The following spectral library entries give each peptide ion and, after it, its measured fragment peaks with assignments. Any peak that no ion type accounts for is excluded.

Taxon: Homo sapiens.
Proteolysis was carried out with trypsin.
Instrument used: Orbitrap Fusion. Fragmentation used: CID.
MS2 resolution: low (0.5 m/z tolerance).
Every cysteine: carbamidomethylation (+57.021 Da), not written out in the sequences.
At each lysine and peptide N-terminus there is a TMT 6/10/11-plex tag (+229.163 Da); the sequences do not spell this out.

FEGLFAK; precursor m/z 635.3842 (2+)
  376.2/63 <y1>
  447.3/36 <y2>
  506.3/47 <b2>
  563.2/27 <b3>
  594.3/61 <y3>
  626.4/58 <prec-18^2>
  676.3/37 <b4>
  764.5/100 <y5>
  823.3/31 <b5>
Estimated probability: 99%

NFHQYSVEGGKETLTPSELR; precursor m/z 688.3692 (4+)
  301.2/11 <y5^2>
  379.2/69 <b4^2>
  460.7/37 <b5^2>
  504.3/27 <y4>
  553.7/6 <b7^2>
  601.4/22 <y5>
  628.5/42 <b3>
  646.7/24 <b9^2>
  717.7/10 <b15^3>
  730.8/15 <y11^2>
  759.4/80 <y12^2>
  814.5/10 <y13-18^2>
  822.0/7 <b18^3>
  823.9/100 <y13^2>
  873.4/55 <y14^2>
  907.9/8 <y15-18^2>
  916.9/97 <y15^2>
  998.4/79 <y16^2>
  1075.9/7 <b15^2>
Estimated probability: 99%

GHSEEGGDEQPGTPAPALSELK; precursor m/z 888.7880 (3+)
  489.4/7 <y2>
  494.1/18 <y7^2 or b3-17>
  499.9/12 <b8^2>
  564.5/9 <b9^2>
  628.5/59 <y10^2 or b10^2>
  705.8/100 <y12^2 or b12^2>
  747.3/43 <b13-17^2 or b13-18^2>
  755.6/14 <b13^2>
  769.6/10 <y13^2>
  804.1/13 <b14^2>
  818.4/7 <y5>
  831.2/14 <b15-17^2 or b15-18^2>
  840.1/27 <b15^2>
  986.4/38 <y7>
  987.5/16 <y7 iso1>
  1127.3/8 <b9>
  1154.4/51 <y9>
  1155.4/38 <y9 iso1>
  1255.3/47 <b10>
  1256.2/32 <b10 iso1>
  1409.7/11 <y12>
  1410.7/9 <y12 iso1>
  1510.7/10 <b13>
  1511.8/9 <b13 iso1>
Estimated probability: 99%